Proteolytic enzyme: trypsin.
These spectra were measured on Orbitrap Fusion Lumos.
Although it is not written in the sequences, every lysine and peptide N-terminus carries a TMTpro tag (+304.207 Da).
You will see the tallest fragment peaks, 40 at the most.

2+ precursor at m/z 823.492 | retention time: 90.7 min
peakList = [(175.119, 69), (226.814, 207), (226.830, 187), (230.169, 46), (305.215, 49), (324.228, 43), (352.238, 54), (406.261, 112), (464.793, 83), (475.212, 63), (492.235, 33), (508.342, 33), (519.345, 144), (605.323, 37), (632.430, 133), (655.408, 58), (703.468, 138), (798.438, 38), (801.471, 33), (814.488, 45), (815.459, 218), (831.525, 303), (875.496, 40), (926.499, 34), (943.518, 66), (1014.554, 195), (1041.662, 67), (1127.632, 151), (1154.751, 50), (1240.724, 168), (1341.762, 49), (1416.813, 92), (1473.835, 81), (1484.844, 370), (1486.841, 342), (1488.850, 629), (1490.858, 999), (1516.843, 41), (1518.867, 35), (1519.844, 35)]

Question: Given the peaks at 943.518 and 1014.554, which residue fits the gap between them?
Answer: Here the gap is 71.036, a match for alanine (A) with its residue mass of 71.037.

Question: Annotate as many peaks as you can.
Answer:
ion	m/z
y1 +R	175.119
y3 +WM	492.235
y4 +L	605.323
y6 +PL	815.459
y7 +Q	943.518
y8 +A	1014.554
y9 +L	1127.632
y10 +L	1240.724
b1 +T	406.261
b2 +L	519.345
b3 +L	632.430
b4 +A	703.468
b5 +Q	831.525
b7 +PL	1041.662
b8 +L	1154.751
y3-NH3	475.212
y6-NH3	798.438
y7-NH3	926.499
p-H2O^2	814.488
internal-PLL	324.228
cleaved tag	305.215

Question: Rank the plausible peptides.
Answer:
1. TLLAQPLLWMR - 99%

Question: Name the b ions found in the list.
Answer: b1, b2, b3, b4, b5, b7 and b8.

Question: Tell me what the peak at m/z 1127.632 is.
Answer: The ion y9 accounts for m/z 1127.632: the last 9 residues (LAQPLLWMR), charge 1+.